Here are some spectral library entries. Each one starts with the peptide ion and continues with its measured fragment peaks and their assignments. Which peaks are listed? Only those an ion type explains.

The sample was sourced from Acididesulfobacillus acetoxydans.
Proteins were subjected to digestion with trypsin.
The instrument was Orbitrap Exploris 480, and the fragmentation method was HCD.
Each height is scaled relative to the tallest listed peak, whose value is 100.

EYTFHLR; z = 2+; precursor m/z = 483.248
102.056 20 a1
110.072 52 immonium H
120.082 42 immonium F
136.076 54 immonium Y
175.120 51 y1
265.120 72 a2
286.671 13 y4 2+
288.206 34 y2
293.116 8 b2
337.195 21 y5 2+
376.154 10 b3-H2O
418.728 9 y6 2+
425.265 67 y3
474.241 54 p-H2O 2+
572.335 56 y4
673.382 100 y5
836.448 14 y6
Assignment confidence: near certain